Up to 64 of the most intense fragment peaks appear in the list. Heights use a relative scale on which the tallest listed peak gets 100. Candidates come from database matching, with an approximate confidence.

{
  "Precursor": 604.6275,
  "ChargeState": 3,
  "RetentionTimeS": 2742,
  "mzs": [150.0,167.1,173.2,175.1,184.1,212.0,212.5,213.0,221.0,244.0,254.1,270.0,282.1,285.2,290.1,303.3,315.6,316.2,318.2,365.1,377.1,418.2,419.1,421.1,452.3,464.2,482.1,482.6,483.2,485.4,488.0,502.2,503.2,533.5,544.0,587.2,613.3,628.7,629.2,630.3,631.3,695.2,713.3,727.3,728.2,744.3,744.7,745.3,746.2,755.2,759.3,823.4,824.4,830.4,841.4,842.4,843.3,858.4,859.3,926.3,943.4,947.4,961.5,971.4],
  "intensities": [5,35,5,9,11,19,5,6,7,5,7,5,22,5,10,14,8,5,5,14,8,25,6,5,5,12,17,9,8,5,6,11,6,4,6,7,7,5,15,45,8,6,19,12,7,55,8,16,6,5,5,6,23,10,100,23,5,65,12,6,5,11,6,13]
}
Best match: H(cam)STVFDNLPNPDDRK, probability 40%; else (cam)-HSTVFDNLPNPDDRK, probability 30%
The fragments leave the site open.
Ion assignments (best match): 167.1 (a1), 254.1 (a2), 282.1 (b2), 285.2 (y2-H2O), 303.3 (y2), 315.6 (y5(2+) or b5(2+)), 365.1 (b3-H2O), 418.2 (y3), 419.1 (y3 isotope), 464.2 (b4-H2O), 482.1 (b4), 613.3 (y5-NH3), 629.2 (b5), 630.3 (y5), 631.3 (y5 isotope), 727.3 (y6-NH3), 728.2 (y6-NH3 isotope), 744.3 (y6 or b6), 755.2 (b13(2+)), 823.4 (y7-H2O), 824.4 (b14-H2O(2+) or y7-NH3), 841.4 (y7), 842.4 (y7 isotope), 858.4 (b7), 859.3 (b7 isotope), 971.4 (b8)

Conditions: Digested with trypsin. Fragmentation = HCD. Fragment masses are of low resolution, good to about 0.5 m/z.